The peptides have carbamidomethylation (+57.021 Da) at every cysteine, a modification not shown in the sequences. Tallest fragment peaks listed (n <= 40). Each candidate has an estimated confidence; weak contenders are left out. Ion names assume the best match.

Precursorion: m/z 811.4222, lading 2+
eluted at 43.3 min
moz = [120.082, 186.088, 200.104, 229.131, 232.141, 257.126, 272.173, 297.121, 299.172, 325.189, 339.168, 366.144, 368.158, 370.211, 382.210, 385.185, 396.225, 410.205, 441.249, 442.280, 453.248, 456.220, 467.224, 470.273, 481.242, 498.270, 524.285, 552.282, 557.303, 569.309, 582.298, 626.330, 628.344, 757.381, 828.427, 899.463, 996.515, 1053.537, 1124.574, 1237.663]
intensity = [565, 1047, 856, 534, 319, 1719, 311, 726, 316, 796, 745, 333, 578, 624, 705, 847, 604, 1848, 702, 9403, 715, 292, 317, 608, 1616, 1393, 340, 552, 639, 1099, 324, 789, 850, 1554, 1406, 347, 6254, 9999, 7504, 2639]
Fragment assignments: {"b3": 186.088, "int AQ": 200.104, "a4": 229.131, "y2": 232.141, "b4": 257.126, "b5-NH3": 368.158, "int QLAG": 370.211, "b5": 385.185, "y4": 442.280, "a6": 470.273, "b6-NH3": 481.242, "b6": 498.270, "b7-NH3": 552.282, "y5": 557.303, "b7": 569.309, "b8": 626.330, "y6": 628.344, "y7": 757.381, "y8": 828.427, "y9": 899.463, "y10": 996.515, "y11": 1053.537, "y12": 1124.574, "y13": 1237.663}
What it could be:
- GGAAQLAGPAAEADPLGR | confident
Modifications: none
Molecular formula: C68H112N22O24
Calculated mass: 1620.8220 Da
Precursor error: +4.8 ppm
Source protein: E3 ubiquitin-protein ligase RNF114 (RNF114, Q9Y508)
Protein positions: 9-26
Taxon: Homo sapiens
Measured neutral mass: 1620.830 Da
Order not shown by the fragments: G1-A3, P15-L16, G17-R18

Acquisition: The sample is from Homo sapiens. The method of fragmentation was HCD.